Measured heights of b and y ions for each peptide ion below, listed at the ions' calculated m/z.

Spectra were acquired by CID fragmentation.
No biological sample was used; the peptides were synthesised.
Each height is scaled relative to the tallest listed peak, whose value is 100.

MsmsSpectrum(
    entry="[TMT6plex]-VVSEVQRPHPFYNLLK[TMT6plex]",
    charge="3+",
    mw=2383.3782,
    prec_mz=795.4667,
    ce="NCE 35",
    ms2=[
    (329.2386, 21, "b1"),
    (358.7470, 7, "y4^2"),
    (376.2757, 69, "y1"),
    (428.3070, 14, "b2"),
    (489.3598, 28, "y2"),
    (513.8129, 14, "y6^2"),
    (514.3085, 21, "b7^2"),
    (515.3391, 14, "b3"),
    (562.3393, 14, "y7^2"),
    (562.8349, 10, "b8^2"),
    (602.4438, 21, "y3"),
    (631.3644, 34, "b9^2"),
    (644.3817, 24, "b4"),
    (679.3951, 10, "y9^2"),
    (679.8907, 10, "b10^2"),
    (716.4868, 31, "y4"),
    (743.4501, 45, "b5"),
    (753.4249, 72, "b11^2"),
    (757.4457, 28, "y10^2"),
    (821.4750, 10, "y11^2"),
    (871.0092, 31, "y12^2"),
    (871.5087, 41, "b6"),
    (879.5501, 24, "y5"),
    (891.9781, 48, "b13^2"),
    (935.5305, 10, "y13^2"),
    (948.5201, 28, "b14^2"),
    (979.0465, 31, "y14^2"),
    (1005.0621, 38, "b15^2"),
    (1026.6185, 10, "y6"),
    (1027.6097, 10, "b7"),
    (1028.5807, 100, "y15^2"),
    (1123.6713, 31, "y7"),
    (1124.6625, 14, "b8"),
    (1260.7302, 7, "y8"),
    (1261.7214, 10, "b9"),
    (1357.7830, 17, "y9"),
    (1358.7742, 10, "b10")
]
)

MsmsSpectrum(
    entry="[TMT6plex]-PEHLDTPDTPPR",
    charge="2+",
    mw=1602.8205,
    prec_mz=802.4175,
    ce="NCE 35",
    ms2=[
    (272.1717, 1, "y2"),
    (369.2245, 8, "y3"),
    (456.2656, 14, "b2"),
    (470.2722, 83, "y4"),
    (585.2991, 2, "y5"),
    (593.3245, 11, "b3"),
    (666.8353, 1, "b10^2"),
    (682.3519, 6, "y6"),
    (706.4086, 10, "b4"),
    (715.3617, 1, "b11^2"),
    (783.3995, 76, "y7"),
    (821.4355, 100, "b5"),
    (898.4265, 7, "y8"),
    (922.4832, 8, "b6"),
    (1011.5106, 5, "y9"),
    (1134.5629, 92, "b8"),
    (1148.5695, 10, "y10"),
    (1235.6106, 5, "b9"),
    (1429.7161, 2, "b11")
]
)

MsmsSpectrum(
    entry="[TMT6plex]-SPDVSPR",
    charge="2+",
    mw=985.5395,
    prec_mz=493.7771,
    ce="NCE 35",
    ms2=[
    (175.1190, 5, "y1"),
    (272.1717, 3, "y2"),
    (287.1532, 1, "y5^2"),
    (317.2022, 10, "b1"),
    (335.6796, 7, "y6^2"),
    (359.2037, 7, "y3"),
    (414.2550, 1, "b2"),
    (458.2722, 100, "y4"),
    (529.2819, 96, "b3"),
    (573.2991, 2, "y5"),
    (628.3503, 5, "b4"),
    (670.3519, 13, "y6"),
    (715.3824, 12, "b5"),
    (812.4351, 3, "b6")
]
)

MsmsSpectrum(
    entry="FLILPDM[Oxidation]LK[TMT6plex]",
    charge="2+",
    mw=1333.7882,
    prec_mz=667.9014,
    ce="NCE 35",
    ms2=[
    (261.1598, 11, "b2"),
    (374.2438, 35, "b3"),
    (376.2757, 89, "y1"),
    (424.7411, 27, "y5^2"),
    (481.2831, 48, "y6^2"),
    (487.3279, 35, "b4"),
    (489.3598, 15, "y2"),
    (537.8251, 21, "y7^2"),
    (584.3807, 5, "b5"),
    (636.3952, 22, "y3"),
    (699.4076, 2, "b6"),
    (751.4221, 3, "y4"),
    (846.4430, 4, "b7"),
    (848.4749, 100, "y5"),
    (959.5270, 14, "b8"),
    (961.5590, 33, "y6"),
    (1074.6431, 3, "y7")
]
)

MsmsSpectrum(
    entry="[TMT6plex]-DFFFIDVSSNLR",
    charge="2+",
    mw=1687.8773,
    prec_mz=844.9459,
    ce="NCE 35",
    ms2=[
    (288.2030, 4, "y2"),
    (345.1971, 18, "b1"),
    (402.2459, 5, "y3"),
    (489.2780, 12, "y4"),
    (492.2656, 15, "b2"),
    (525.7825, 2, "y9^2"),
    (576.3100, 9, "y5"),
    (599.3168, 5, "y10^2"),
    (639.3340, 22, "b3"),
    (672.8510, 1, "y11^2"),
    (675.3784, 100, "y6"),
    (786.4024, 35, "b4"),
    (790.4053, 22, "y7"),
    (899.4865, 20, "b5"),
    (903.4894, 17, "y8"),
    (1014.5134, 96, "b6"),
    (1050.5579, 25, "y9"),
    (1113.5818, 11, "b7"),
    (1197.6262, 19, "y10"),
    (1200.6139, 8, "b8"),
    (1287.6459, 2, "b9"),
    (1344.6947, 22, "y11"),
    (1401.6888, 5, "b10"),
    (1514.7728, 7, "b11")
]
)

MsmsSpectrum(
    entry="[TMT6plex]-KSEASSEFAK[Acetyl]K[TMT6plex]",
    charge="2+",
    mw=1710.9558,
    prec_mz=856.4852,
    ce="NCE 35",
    ms2=[
    (358.2652, 4, "b1"),
    (376.2757, 100, "y1"),
    (410.2241, 5, "b6^2"),
    (445.2972, 20, "b2"),
    (447.2683, 10, "y5^2"),
    (474.7454, 6, "b7^2"),
    (490.7843, 6, "y6^2"),
    (534.3004, 7, "y7^2"),
    (546.3813, 83, "y2"),
    (548.2796, 9, "b8^2"),
    (569.8189, 30, "y8^2"),
    (574.3398, 41, "b3"),
    (583.7982, 8, "b9^2"),
    (617.4184, 52, "y3"),
    (634.3402, 24, "y9^2"),
    (645.3769, 46, "b4"),
    (668.8510, 66, "b10^2"),
    (677.8562, 22, "y10^2"),
    (732.4089, 34, "b5"),
    (764.4868, 85, "y4"),
    (819.4410, 34, "b6"),
    (893.5294, 6, "y5"),
    (948.4836, 35, "b7"),
    (980.5614, 31, "y6"),
    (1067.5934, 27, "y7"),
    (1095.5520, 37, "b8"),
    (1138.6306, 54, "y8"),
    (1166.5891, 36, "b9"),
    (1267.6731, 12, "y9"),
    (1336.6946, 51, "b10"),
    (1354.7052, 14, "y10")
]
)

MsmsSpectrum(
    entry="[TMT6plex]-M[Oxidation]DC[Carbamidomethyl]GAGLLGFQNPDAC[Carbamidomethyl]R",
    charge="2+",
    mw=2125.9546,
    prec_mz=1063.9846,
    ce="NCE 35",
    ms2=[
    (335.1496, 3, "y2"),
    (377.2056, 4, "b1"),
    (406.1867, 100, "y3"),
    (492.2325, 23, "b2"),
    (504.2218, 4, "y8^2"),
    (521.2137, 5, "y4"),
    (589.2746, 3, "y10^2"),
    (618.2664, 44, "y5"),
    (645.8166, 2, "y11^2"),
    (652.2632, 4, "b3"),
    (709.2847, 4, "b4"),
    (732.3093, 32, "y6"),
    (780.3218, 15, "b5"),
    (818.3719, 1, "y15^2"),
    (837.3433, 10, "b6"),
    (860.3679, 19, "y7"),
    (875.8854, 2, "y16^2"),
    (950.4273, 36, "b7"),
    (1007.4363, 21, "y8"),
    (1064.4578, 12, "y9"),
    (1120.5328, 9, "b9"),
    (1177.5419, 48, "y10"),
    (1267.6012, 14, "b10"),
    (1290.6260, 12, "y11"),
    (1347.6473, 38, "y12"),
    (1395.6598, 19, "b11"),
    (1418.6846, 10, "y13"),
    (1475.7059, 18, "y14"),
    (1509.7028, 30, "b12"),
    (1606.7555, 2, "b13"),
    (1635.7366, 92, "y15"),
    (1721.7825, 39, "b14"),
    (1750.7635, 15, "y16"),
    (1792.8196, 2, "b15"),
    (1952.8502, 4, "b16")
]
)

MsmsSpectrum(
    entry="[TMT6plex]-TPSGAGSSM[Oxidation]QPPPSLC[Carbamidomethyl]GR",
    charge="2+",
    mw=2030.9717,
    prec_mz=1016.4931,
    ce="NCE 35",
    ms2=[
    (331.2179, 13, "b1"),
    (392.1711, 3, "y3"),
    (505.2551, 3, "y4"),
    (515.3027, 3, "b3"),
    (572.3242, 3, "b4"),
    (592.2872, 2, "y5"),
    (643.3613, 6, "b5"),
    (689.3399, 7, "y6"),
    (700.3827, 3, "b6"),
    (759.3454, 2, "y15^2"),
    (786.3927, 19, "y7"),
    (787.4147, 11, "b7"),
    (851.3878, 15, "y17^2"),
    (874.4468, 6, "b8"),
    (883.4454, 100, "y8"),
    (1021.4822, 1, "b9"),
    (1149.5408, 36, "b10"),
    (1158.5394, 2, "y10"),
    (1245.5714, 4, "y11"),
    (1246.5935, 5, "b11"),
    (1332.6035, 2, "y12"),
    (1389.6250, 6, "y13"),
    (1460.6621, 2, "y14"),
    (1517.6835, 3, "y15"),
    (1527.7311, 1, "b14"),
    (1640.8152, 2, "b15"),
    (1701.7683, 22, "y17")
]
)

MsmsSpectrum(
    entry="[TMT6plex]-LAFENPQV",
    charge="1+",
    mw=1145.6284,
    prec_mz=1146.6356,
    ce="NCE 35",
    ms2=[
    (343.1976, 5, "y3"),
    (414.2914, 9, "b2"),
    (561.3598, 12, "b3"),
    (690.4024, 37, "b4"),
    (804.3887, 100, "y7"),
    (901.4981, 9, "b6"),
    (1029.5566, 32, "b7")
]
)

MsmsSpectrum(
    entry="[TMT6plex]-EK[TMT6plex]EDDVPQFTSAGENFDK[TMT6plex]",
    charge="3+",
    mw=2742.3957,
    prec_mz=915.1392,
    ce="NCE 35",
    ms2=[
    (319.6892, 2, "y3^2"),
    (359.2128, 5, "b1"),
    (376.2757, 52, "y1"),
    (423.2603, 1, "b3^2"),
    (441.2319, 2, "y5^2"),
    (469.7427, 2, "y6^2"),
    (480.7737, 28, "b4^2"),
    (491.3027, 10, "y2"),
    (505.2612, 7, "y7^2"),
    (538.2872, 100, "b5^2"),
    (587.8214, 34, "b6^2"),
    (636.3478, 11, "b7^2"),
    (638.3711, 23, "y3"),
    (672.8353, 6, "y10^2"),
    (700.3771, 23, "b8^2"),
    (716.4707, 3, "b2"),
    (736.8646, 6, "y11^2"),
    (752.4140, 28, "y4"),
    (773.9113, 24, "b9^2"),
    (785.3910, 33, "y12^2"),
    (824.4351, 21, "b10^2"),
    (834.9252, 8, "y13^2"),
    (845.5133, 1, "b3"),
    (867.9512, 23, "b11^2"),
    (881.4566, 17, "y5"),
    (892.4387, 4, "y14^2"),
    (903.4697, 24, "b12^2"),
    (931.9805, 6, "b13^2"),
    (938.4781, 52, "y6"),
    (960.5402, 5, "b4"),
    (996.5018, 26, "b14^2"),
    (1009.5152, 27, "y7"),
    (1014.4734, 2, "y16^2"),
    (1053.5232, 18, "b15^2"),
    (1075.5671, 20, "b5"),
    (1096.5472, 25, "y8"),
    (1127.0574, 5, "b16^2"),
    (1174.6356, 71, "b6"),
    (1184.5709, 31, "b17^2"),
    (1193.1024, 5, "y17^2"),
    (1197.5948, 21, "y9"),
    (1271.6884, 2, "b7"),
    (1344.6633, 13, "y10"),
    (1399.7469, 7, "b8"),
    (1472.7219, 4, "y11"),
    (1569.7747, 10, "y12"),
    (1668.8430, 9, "y13"),
    (1783.8700, 2, "y14")
]
)

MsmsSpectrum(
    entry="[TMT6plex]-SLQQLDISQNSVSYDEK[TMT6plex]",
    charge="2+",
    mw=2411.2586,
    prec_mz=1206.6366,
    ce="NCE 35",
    ms2=[
    (376.2757, 7, "y1"),
    (430.2863, 9, "b2"),
    (505.3183, 46, "y2"),
    (558.3448, 9, "b3"),
    (585.7957, 8, "y8^2"),
    (620.3453, 15, "y3"),
    (649.8250, 5, "y9^2"),
    (686.4034, 35, "b4"),
    (693.3409, 3, "y10^2"),
    (749.8830, 13, "y11^2"),
    (783.4086, 7, "y4"),
    (799.4875, 30, "b5"),
    (870.4406, 77, "y5"),
    (914.5145, 100, "b6"),
    (927.9678, 9, "y14^2"),
    (969.5090, 18, "y6"),
    (991.9971, 9, "y15^2"),
    (1027.5985, 31, "b7"),
    (1056.5410, 44, "y7"),
    (1114.6306, 38, "b8"),
    (1170.5840, 46, "y8"),
    (1242.6891, 25, "b9"),
    (1298.6426, 4, "y9"),
    (1356.7321, 18, "b10"),
    (1385.6746, 46, "y10"),
    (1443.7640, 8, "b11"),
    (1498.7587, 50, "y11"),
    (1542.8325, 10, "b12"),
    (1613.7856, 18, "y12"),
    (1629.8645, 8, "b13"),
    (1726.8696, 11, "y13"),
    (1792.9279, 2, "b14"),
    (1854.9282, 4, "y14"),
    (1907.9548, 19, "b15"),
    (1982.9868, 9, "y15")
]
)